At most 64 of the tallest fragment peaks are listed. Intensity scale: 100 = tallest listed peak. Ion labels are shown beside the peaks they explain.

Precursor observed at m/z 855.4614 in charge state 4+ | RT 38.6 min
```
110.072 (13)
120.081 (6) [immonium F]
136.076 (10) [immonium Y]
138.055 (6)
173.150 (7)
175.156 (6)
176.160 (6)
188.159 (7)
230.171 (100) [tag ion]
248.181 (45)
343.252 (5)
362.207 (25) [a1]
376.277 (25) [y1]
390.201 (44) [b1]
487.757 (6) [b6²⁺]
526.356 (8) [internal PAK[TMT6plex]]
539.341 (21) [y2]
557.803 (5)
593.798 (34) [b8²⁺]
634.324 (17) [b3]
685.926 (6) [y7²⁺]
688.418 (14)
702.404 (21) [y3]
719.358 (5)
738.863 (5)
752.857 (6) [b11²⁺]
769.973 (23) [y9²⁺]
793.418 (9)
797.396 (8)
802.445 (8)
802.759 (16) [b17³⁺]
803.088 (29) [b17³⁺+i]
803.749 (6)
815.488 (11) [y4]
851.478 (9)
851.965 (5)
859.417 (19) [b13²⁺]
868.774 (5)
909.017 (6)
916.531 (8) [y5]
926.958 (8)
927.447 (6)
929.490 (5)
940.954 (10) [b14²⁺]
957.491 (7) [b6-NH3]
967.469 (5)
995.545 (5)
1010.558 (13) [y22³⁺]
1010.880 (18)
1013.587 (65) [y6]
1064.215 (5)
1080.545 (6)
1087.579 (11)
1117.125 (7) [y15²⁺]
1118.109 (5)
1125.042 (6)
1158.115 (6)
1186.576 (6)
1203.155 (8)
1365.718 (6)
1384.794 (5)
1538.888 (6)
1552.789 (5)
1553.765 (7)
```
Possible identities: {"[TMT6plex]-C[Carbamidomethyl]PFPSRPDNGFVNYPAK[TMT6plex]PTLYYK[TMT6plex]": 0.99}
Modified residues: a TMT 6/10/11-plex tag on the N-terminus, carbamidomethylation on C1, a TMT 6/10/11-plex tag on K17 and a TMT 6/10/11-plex tag on K23
Molecular formula: C152[13C]12H243N34[15N]3O40S
Calculated mass: 3417.8152 Da
Error: +0.4 ppm
Share of listed intensity explained: 64%
Protein: Beta-2-glycoprotein 1 (APOH, P02749)
Position in protein: 205-227
Species: Homo sapiens

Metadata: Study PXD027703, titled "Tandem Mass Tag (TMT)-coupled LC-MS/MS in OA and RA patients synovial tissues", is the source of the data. Species of origin: Homo sapiens. Quantitative proteomics comparing synovial tissue from rheumatoid arthritis and osteoarthritis patients undergoing joint replacement. Patient samples were pooled into three groups per disease, TMT-labelled, combined into one multiplex and fractionated by high pH reversed phase; each run is one fraction of the mixed sample. The sample: run type: fraction series; material: synovial tissue; mixed groups: rheumatoid arthritis pools and osteoarthritis pools; extract: high pH reversed-phase peptide fraction. Peptides were produced with trypsin as the protease. MS/MS on Q Exactive, fragmentation by HCD.